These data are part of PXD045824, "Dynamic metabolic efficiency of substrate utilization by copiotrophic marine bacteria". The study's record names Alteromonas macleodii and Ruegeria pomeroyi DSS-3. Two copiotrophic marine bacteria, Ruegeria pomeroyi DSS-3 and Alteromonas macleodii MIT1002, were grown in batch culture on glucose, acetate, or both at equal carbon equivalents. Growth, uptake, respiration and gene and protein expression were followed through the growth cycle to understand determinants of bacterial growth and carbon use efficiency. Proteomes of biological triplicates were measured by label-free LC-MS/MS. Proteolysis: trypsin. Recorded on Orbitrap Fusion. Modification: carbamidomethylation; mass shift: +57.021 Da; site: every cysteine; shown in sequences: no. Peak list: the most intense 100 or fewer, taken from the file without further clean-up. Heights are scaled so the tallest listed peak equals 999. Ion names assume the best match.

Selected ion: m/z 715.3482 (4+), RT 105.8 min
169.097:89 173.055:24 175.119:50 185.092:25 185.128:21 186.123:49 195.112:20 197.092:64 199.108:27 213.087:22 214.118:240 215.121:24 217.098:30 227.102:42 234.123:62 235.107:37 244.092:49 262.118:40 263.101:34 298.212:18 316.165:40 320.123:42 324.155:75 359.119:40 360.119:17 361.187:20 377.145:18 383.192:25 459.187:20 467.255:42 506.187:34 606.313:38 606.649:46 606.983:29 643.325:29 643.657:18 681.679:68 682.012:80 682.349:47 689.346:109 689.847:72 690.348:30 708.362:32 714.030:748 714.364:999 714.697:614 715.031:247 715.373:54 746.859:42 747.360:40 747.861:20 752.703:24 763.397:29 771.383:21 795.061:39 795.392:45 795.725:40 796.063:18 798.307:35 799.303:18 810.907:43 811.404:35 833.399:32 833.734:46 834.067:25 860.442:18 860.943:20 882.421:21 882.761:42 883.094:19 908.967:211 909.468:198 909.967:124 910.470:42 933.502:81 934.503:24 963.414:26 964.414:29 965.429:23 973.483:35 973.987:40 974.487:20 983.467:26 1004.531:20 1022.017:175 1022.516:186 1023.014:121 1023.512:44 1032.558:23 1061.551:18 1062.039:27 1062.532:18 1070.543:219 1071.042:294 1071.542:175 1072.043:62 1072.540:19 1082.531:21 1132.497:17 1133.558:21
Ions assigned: 173.06 int. DG | 175.12 y(1) | 185.09 int. DP-CO | 186.12 a(2) | 195.11 int. PP | 197.09 b(2)-NH3 | 199.11 int. PE-CO | 213.09 int. DP | 214.12 b(2) | 215.12 b(2) iso1 | 227.10 int. PE | 234.12 int. NF-CO | 235.11 int. FD-CO | 244.09 int. DGA | 262.12 int. NF | 263.10 int. FD | 320.12 int. FDG | 324.16 y(6)^2 | 359.12 int. DGAD | 360.12 int. DGAD iso1 | 361.19 b(3) | 377.15 int. NFD | 459.19 b(4)-NH3 | 606.31 y(16)^3 | 606.65 y(16)^3 iso1 | 606.98 y(16)^3 iso2 | 681.68 y(18)^3 | 682.01 y(18)^3 iso1 | 682.35 y(18)^3 iso2 | 689.35 y(12)^2 | 689.85 y(12)^2 iso1 | 690.35 y(12)^2 iso2 | 746.86 y(13)^2 | 747.36 y(13)^2 iso1 | 747.86 y(13)^2 iso2 | 795.06 y(22)^3 | 795.39 y(22)^3 iso1 | 795.73 y(22)^3 iso2 | 796.06 y(22)^3 iso3 | 810.91 y(14)^2 | 811.40 y(14)^2 iso1 | 833.40 y(23)^3 | 833.73 y(23)^3 iso1 | 834.07 y(23)^3 iso2 | 860.44 y(15)^2 | 860.94 y(15)^2 iso1 | 882.42 y(24)^3 | 882.76 y(24)^3 iso1 | 883.09 y(24)^3 iso2 | 908.97 y(16)^2 | 909.47 y(16)^2 iso1 | 909.97 y(16)^2 iso2 | 910.47 y(16)^2 iso3 | 973.48 y(17)^2 | 973.99 y(17)^2 iso1 | 974.49 y(17)^2 iso2 | 1022.02 y(18)^2 | 1022.52 y(18)^2 iso1 | 1023.01 y(18)^2 iso2 | 1023.51 y(18)^2 iso3 | 1070.54 y(19)^2 | 1071.04 y(19)^2 iso1 | 1071.54 y(19)^2 iso2 | 1072.04 y(19)^2 iso3
Likeliest peptide: VNFDGADPPEPVKDAFREVQSAGQER
ID confidence: confident
Other candidates: none close
PTMs: none
Formula: C123H188N36O43
Monoisotopic mass: 2857.3631 Da
Taxon: Ruegeria pomeroyi